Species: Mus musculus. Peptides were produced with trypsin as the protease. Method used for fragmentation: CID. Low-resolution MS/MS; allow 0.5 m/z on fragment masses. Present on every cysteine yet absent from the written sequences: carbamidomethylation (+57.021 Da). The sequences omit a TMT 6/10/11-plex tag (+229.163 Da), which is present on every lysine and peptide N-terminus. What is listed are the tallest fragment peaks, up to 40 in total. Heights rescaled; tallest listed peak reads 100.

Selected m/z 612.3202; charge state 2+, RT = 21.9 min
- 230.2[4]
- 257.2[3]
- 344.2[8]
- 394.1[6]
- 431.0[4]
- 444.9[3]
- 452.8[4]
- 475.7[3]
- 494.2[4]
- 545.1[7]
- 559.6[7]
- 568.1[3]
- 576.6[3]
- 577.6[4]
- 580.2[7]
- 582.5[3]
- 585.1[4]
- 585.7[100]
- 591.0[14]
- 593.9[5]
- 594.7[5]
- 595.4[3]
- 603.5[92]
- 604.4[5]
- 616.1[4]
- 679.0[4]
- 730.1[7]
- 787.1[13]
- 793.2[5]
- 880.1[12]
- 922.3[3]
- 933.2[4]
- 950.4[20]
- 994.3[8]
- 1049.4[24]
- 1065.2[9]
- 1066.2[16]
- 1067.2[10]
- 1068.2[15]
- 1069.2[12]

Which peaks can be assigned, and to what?
494.2 (y4) | 793.2 (y7 +NAN) | 880.1 (y8 +S) | 344.2 (b1 +N) | 431.0 (b2 +S) | 545.1 (b3 +N) | 616.1 (b4 +A) | 730.1 (b5 +N) | 787.1 (b6 +G) | 950.4 (b7 +Y) | 1049.4 (b8 +V) | 591.0 (y5-NH3) | 933.2 (b7-NH3) | 922.3 (a7) | 603.5 (precursor-H2O++)

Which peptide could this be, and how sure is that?
NSNANGYVR, 0.99

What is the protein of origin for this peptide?
Semaphorin-4C (Sema4c, Q64151), residues 784 to 792.